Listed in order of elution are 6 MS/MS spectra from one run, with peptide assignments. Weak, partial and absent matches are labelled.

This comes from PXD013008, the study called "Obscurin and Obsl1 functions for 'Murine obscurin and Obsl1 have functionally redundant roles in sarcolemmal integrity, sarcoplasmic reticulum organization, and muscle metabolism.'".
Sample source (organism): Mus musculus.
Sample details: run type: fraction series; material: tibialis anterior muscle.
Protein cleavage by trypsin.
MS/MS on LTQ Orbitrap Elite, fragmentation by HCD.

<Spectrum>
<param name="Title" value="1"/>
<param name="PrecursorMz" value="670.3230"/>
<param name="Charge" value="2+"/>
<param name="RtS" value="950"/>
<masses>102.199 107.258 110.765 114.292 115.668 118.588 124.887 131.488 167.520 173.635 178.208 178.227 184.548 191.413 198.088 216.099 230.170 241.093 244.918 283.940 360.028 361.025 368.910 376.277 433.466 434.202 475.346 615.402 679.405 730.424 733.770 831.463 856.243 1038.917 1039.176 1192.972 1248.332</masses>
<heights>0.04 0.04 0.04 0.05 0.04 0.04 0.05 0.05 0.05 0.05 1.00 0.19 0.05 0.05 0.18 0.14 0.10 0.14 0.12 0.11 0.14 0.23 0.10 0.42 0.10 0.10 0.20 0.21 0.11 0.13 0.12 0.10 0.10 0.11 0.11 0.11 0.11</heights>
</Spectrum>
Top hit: no confident match

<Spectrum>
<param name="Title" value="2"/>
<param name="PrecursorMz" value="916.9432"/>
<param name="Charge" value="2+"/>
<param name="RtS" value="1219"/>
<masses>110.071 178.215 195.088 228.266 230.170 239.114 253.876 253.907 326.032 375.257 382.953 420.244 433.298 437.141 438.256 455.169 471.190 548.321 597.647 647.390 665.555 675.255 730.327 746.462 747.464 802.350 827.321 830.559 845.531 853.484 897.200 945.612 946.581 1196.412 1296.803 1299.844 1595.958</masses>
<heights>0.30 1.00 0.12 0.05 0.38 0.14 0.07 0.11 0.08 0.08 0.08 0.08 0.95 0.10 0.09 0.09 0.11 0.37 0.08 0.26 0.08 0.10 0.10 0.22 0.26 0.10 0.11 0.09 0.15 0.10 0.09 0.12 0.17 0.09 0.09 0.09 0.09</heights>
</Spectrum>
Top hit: unknown

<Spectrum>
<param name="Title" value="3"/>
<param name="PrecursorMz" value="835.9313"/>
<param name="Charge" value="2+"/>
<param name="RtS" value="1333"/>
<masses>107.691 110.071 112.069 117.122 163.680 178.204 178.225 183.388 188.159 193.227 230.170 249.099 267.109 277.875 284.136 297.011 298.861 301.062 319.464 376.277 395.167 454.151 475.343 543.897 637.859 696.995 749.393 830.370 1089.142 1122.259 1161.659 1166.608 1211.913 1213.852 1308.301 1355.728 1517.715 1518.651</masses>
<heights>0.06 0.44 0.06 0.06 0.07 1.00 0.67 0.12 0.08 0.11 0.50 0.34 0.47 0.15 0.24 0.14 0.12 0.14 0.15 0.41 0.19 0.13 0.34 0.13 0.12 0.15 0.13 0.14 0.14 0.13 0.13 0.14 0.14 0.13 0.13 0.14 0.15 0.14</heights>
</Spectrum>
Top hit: [Acetyl]-SHQTGIQASEDVK[TMT6plex]
Conf.: moderate, 70%
Lower-ranked matches: anything else [very low, 30%]
Explained peaks: 110.071 immonium H, 230.170 cleaved tag, 249.099 b2-H2O, 267.109 b2, 376.277 y1, 395.167 b3, 475.343 y2

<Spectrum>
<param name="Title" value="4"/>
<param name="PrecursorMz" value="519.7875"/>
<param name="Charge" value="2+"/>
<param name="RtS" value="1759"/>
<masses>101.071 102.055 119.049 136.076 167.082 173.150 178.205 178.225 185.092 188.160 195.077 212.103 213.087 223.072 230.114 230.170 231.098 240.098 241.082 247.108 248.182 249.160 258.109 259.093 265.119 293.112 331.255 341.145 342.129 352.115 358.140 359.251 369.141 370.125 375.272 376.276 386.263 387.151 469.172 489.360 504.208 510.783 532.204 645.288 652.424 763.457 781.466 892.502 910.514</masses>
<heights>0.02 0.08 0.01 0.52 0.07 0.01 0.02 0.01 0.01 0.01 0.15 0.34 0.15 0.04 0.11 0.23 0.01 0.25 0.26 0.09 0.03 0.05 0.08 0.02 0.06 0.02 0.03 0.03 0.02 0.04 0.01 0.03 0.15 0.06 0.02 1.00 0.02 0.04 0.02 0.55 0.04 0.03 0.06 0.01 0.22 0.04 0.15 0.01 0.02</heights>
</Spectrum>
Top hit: unidentified

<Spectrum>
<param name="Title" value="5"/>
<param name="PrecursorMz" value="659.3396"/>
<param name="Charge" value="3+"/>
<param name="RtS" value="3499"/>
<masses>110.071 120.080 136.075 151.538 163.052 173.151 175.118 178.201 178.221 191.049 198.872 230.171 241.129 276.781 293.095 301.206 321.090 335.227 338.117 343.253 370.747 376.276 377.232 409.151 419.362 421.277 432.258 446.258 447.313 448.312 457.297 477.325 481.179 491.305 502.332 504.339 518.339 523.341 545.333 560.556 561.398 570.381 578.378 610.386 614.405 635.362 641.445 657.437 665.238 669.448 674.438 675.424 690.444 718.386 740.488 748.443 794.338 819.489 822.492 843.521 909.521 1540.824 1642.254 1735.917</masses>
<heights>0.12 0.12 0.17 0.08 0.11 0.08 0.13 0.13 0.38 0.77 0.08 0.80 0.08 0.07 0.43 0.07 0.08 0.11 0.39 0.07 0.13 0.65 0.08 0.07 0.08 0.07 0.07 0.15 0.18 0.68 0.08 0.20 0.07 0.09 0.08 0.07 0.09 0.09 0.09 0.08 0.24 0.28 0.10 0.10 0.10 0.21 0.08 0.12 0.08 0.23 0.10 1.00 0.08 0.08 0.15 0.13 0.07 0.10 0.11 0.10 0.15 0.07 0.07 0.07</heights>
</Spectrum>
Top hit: unknown

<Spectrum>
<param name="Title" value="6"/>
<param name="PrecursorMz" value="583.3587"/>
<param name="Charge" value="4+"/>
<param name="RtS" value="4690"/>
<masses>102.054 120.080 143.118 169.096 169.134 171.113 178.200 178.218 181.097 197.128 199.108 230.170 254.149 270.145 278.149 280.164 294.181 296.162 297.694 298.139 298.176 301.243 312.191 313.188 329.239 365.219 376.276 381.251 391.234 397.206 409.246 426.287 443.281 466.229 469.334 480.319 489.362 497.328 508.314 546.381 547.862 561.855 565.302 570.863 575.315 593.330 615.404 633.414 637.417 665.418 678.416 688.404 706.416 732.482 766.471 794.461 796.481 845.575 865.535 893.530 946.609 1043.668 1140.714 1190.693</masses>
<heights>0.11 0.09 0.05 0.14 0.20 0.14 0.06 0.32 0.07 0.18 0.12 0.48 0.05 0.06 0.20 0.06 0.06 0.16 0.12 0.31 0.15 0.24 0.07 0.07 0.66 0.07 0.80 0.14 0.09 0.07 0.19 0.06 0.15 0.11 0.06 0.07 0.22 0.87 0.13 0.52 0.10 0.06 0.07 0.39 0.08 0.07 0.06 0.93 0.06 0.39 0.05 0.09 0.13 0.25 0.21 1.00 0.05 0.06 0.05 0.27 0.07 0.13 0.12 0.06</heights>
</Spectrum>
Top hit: [TMT6plex]-VPAPAEVPVTPPTLVSGLK[TMT6plex]
Conf.: very high, 99%
Lower-ranked matches: -
Intensity explained: 85%
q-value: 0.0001
Protein's organism: Mus musculus
Residues whose order the peaks leave open: P4-A5, P8-T10, T13-L14
Explained peaks: 102.054 immonium E, 143.118 GL-CO internal, 169.096 PA internal, 169.134 VP-CO internal, 171.113 GL internal, 181.097 TP-H2O internal, 197.128 VP internal, 199.108 TP internal, 230.170 cleaved tag, 278.149 TPP-H2O internal, 280.164 PVT-H2O internal, 294.181 PTL-H2O internal, 296.162 TPP internal, 298.139 PAE internal, 298.176 PVT internal, 301.243 a1, 312.191 PTL internal, 329.239 b1, 376.276 y1, 397.206 PAEV internal, 409.246 PPTL internal, 426.287 b2, 466.229 PAPAE internal, 469.334 a3, 489.362 y2, 497.328 b3, 508.314 PPTLV internal, 546.381 y3, 561.855 y9-H2O++, 565.302 PAPAEV internal, 570.863 y9++, 593.330 PAEVPV internal, 615.404 y4-H2O, 633.414 y4, 665.418 b5, 732.482 y5, 766.471 a6, 794.461 b6, 865.535 a7, 893.530 b7, 946.609 y7, 1043.668 y8, 1140.714 y9, 1190.693 b10